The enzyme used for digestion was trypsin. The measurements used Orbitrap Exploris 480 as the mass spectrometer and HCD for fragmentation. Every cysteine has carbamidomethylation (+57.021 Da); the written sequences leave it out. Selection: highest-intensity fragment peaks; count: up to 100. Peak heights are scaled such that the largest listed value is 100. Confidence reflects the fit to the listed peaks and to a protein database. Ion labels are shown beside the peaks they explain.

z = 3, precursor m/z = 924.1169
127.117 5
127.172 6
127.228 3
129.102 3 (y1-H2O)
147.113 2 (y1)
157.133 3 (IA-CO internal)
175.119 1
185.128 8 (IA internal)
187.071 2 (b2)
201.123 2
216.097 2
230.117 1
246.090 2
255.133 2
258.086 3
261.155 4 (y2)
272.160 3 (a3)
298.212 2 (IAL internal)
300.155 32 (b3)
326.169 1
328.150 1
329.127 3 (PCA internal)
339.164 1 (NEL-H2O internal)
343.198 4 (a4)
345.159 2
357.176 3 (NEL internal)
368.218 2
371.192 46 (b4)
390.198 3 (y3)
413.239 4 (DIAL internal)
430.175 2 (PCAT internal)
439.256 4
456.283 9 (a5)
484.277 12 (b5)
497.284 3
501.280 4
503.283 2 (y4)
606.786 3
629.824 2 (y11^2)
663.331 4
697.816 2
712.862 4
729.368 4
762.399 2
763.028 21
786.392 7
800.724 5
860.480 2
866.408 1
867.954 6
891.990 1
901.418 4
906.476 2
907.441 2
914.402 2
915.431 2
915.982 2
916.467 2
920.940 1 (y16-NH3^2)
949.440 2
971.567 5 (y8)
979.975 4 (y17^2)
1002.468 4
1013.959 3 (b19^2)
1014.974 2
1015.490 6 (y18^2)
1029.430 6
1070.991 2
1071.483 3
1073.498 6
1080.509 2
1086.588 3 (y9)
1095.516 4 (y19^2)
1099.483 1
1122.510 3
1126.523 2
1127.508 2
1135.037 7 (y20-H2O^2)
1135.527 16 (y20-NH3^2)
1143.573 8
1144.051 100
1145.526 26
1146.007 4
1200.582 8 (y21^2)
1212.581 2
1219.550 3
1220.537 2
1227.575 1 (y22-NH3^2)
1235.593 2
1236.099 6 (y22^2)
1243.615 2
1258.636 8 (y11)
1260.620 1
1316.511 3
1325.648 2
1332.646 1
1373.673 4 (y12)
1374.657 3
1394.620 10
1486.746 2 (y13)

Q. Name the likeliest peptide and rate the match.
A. ADIALPCATQNELN[Deamidated]GDDARQLIENK, near certain, 98%

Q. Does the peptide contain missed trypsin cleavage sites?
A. 1; cleavage was missed after R19.